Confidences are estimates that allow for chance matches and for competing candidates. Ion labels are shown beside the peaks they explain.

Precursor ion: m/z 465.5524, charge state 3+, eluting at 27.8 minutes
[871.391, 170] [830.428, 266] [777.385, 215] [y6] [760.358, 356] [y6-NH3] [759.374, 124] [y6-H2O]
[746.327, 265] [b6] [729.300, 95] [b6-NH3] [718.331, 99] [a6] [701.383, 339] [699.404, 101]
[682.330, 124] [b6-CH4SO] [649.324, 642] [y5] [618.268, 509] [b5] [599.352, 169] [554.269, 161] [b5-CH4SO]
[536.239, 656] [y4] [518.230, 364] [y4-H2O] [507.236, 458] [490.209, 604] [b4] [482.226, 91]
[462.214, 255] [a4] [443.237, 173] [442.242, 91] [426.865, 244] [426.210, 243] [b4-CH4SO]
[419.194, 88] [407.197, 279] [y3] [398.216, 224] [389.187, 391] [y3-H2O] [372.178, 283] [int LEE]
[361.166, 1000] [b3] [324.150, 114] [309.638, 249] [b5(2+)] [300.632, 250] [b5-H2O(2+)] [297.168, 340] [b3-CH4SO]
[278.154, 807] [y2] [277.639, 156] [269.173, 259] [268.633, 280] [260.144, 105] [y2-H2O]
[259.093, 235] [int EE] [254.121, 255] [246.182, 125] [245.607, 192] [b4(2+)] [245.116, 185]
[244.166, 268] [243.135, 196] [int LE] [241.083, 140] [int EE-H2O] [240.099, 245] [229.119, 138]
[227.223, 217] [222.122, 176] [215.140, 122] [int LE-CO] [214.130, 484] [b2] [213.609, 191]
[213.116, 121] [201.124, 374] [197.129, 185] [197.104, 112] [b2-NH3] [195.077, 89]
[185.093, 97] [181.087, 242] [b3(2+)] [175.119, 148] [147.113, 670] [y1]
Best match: RGM(ox)EQQLEEMK
Est. probability: 0.99
PTMs: oxidation on M3
Formula: C55H95N17O21S2
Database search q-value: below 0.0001
Organism: Danio rerio
Precursor neutral mass: 1393.635 Da

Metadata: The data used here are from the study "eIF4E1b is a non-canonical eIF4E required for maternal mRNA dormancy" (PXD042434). The analysed material came from Danio rerio. The protein sample was treated with trypsin for digestion. Acquired with HCD fragmentation.